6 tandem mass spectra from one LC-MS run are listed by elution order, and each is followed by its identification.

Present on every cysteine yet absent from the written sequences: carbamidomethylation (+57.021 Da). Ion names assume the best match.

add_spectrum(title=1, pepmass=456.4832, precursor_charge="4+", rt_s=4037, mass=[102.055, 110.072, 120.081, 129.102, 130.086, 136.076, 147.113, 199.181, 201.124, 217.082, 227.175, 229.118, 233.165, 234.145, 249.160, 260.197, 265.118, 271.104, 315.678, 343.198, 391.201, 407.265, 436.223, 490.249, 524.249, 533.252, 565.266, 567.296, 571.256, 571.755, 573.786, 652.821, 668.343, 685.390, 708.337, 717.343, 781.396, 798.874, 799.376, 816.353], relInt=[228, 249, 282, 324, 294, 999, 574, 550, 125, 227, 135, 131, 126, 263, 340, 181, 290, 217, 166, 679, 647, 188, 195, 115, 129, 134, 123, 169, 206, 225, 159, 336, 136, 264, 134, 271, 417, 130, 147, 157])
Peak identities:
* 271.104 = y2
* 781.396 = y6
* 391.201 = y6(2+)
* 573.786 = y9(2+)
* 652.821 = y11(2+)
* 717.343 = y12(2+)
* 798.874 = y13(2+)
* 227.175 = b2
* 708.337 = y12-H2O(2+)
* 199.181 = a2
* 201.124 = int(LD-CO)
* 229.118 = int(LD)
* 102.055 = immonium E
* 110.072 = immonium H
* 136.076 = immonium Y
* 799.376 = y13(2+) isotope
Top hit: ILYEGTHLDPERKHN[Deamidated] - good

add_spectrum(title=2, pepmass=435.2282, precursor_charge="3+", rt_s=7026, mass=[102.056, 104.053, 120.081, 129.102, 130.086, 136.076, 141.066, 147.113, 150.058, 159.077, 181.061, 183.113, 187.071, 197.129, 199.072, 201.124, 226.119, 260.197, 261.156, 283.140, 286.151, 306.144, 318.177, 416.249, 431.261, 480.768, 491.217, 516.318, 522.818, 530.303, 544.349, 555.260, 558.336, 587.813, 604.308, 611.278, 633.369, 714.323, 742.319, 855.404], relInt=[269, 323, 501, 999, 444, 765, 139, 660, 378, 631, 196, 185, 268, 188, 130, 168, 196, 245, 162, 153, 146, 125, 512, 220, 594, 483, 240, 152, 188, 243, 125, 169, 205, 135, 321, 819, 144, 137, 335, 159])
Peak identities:
* 147.113 = y1
* 261.156 = y2
* 318.177 = y3
* 431.261 = y4
* 544.349 = y5
* 416.249 = y7(2+)
* 480.768 = y8(2+)
* 530.303 = y9(2+)
* 587.813 = y10(2+)
* 129.102 = y1-H2O
* 130.086 = y1-NH3
* 611.278 = b5-H2O
* 306.144 = b5-H2O(2+)
* 742.319 = b6-H2O
* 855.404 = b7-H2O
* 102.056 = a1
* 286.151 = int(ER)
* 104.053 = immonium M
Top hit: [Acetyl]-SDVERMILGNK - firm

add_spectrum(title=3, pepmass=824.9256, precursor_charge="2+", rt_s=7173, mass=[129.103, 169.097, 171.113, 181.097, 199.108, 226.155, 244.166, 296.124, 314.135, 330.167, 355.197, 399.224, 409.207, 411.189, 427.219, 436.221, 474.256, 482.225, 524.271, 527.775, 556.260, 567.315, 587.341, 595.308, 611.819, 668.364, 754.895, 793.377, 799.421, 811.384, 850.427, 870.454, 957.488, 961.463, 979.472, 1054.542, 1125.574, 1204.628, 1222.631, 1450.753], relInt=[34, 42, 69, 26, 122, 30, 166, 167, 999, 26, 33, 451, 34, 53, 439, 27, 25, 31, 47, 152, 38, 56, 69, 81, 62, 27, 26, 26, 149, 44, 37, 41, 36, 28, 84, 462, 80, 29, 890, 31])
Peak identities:
* 244.166 = y2
* 474.256 = y4
* 587.341 = y5
* 799.421 = y7
* 870.454 = y8
* 957.488 = y9
* 1054.542 = y10
* 527.775 = y10(2+)
* 1125.574 = y11
* 1222.631 = y12
* 611.819 = y12(2+)
* 668.364 = y13(2+)
* 1450.753 = y14
* 199.108 = b2
* 314.135 = b3
* 427.219 = b4
* 524.271 = b5
* 595.308 = b6
* 850.427 = b9
* 129.103 = y1-H2O
* 226.155 = y2-H2O
* 355.197 = y3-H2O
* 1204.628 = y12-H2O
* 181.097 = b2-H2O
* 296.124 = b3-H2O
* 409.207 = b4-H2O
* 171.113 = a2
* 399.224 = a4
* 567.315 = a6
* 169.097 = int(PA)
* 330.167 = int(TDL)
* 556.260 = int(PDLTE)
Top hit: PTDLPAPSAPDLTEPK - firm

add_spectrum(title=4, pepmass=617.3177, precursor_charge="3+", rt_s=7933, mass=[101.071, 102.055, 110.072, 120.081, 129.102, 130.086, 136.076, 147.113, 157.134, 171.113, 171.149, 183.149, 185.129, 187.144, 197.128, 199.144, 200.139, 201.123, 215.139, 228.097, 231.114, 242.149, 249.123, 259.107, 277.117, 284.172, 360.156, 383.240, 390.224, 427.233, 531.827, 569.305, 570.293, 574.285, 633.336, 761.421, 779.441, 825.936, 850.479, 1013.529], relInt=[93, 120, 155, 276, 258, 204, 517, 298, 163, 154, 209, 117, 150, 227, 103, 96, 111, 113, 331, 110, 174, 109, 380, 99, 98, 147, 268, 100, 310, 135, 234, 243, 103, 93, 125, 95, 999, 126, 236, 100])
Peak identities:
* 147.113 = y1
* 284.172 = y2
* 383.240 = y3
* 569.305 = y5
* 779.441 = y7
* 390.224 = y7(2+)
* 850.479 = y8
* 277.117 = b2
* 129.102 = y1-H2O
* 130.086 = y1-NH3
* 259.107 = b2-H2O
* 360.156 = b3-H2O
* 574.285 = b5-H2O
* 102.055 = a1
* 249.123 = a2
* 171.113 = int(IG)
* 187.144 = int(TI-CO)
* 197.128 = int(TI-H2O)
* 215.139 = int(TI)
* 633.336 = int(PIGEVH)
* 110.072 = immonium H
* 120.081 = immonium F
* 136.076 = immonium Y
Top hit: EFTITGSTYAPIGEVHK - firm

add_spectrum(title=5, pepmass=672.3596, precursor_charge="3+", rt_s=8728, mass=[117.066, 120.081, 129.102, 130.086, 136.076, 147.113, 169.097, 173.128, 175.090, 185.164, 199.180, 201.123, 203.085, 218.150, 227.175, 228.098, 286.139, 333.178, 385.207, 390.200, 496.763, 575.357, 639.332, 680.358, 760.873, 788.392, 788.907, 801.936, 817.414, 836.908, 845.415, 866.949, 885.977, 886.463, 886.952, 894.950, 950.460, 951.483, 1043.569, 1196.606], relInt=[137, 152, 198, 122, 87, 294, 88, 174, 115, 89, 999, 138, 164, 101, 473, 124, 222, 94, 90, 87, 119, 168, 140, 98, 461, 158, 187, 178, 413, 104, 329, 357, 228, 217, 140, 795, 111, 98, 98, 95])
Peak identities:
* 147.113 = y1
* 218.150 = y2
* 680.358 = y12(2+)
* 788.392 = y14(2+)
* 845.415 = y15(2+)
* 894.950 = y16(2+)
* 951.483 = y17(2+)
* 227.175 = b2
* 129.102 = y1-H2O
* 130.086 = y1-NH3
* 201.123 = y2-NH3
* 836.908 = y15-NH3(2+)
* 639.332 = b6-NH3
* 199.180 = a2
Top hit: LIVNTDELGRDCLINAAK - good

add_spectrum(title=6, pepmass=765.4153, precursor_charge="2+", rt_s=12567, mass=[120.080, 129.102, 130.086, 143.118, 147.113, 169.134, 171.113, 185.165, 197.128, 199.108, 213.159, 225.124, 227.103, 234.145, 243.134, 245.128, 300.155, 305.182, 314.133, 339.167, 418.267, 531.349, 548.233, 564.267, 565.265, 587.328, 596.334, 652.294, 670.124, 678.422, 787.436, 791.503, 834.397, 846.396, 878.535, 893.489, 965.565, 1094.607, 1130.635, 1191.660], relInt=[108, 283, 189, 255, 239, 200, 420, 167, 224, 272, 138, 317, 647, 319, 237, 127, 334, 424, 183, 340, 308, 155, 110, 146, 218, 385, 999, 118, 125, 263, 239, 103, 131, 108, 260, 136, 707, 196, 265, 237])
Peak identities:
* 147.113 = y1
* 234.145 = y2
* 305.182 = y3
* 418.267 = y4
* 531.349 = y5
* 678.422 = y6
* 791.503 = y7
* 878.535 = y8
* 965.565 = y9
* 1094.607 = y10
* 1191.660 = y11
* 596.334 = y11(2+)
* 225.124 = b2
* 339.167 = b3
* 565.265 = b5
* 652.294 = b6
* 129.102 = y1-H2O
* 130.086 = y1-NH3
* 587.328 = y11-H2O(2+)
* 548.233 = b5-NH3
* 834.397 = b8-H2O
* 197.128 = a2
* 199.108 = int(PE-CO)
* 227.103 = int(PE)
* 314.133 = int(PES)
* 120.080 = immonium F
Top hit: [Gln->pyro-Glu]-QLNPESSLFIIASK - firm

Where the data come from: Sample source (organism): Homo sapiens. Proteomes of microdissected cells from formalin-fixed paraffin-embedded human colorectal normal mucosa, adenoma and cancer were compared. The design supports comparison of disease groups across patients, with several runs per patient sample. Conditions of this sample: material: colorectal tissue, microdissected cells (FFPE); clinical group: adenoma. Fragmentation: HCD.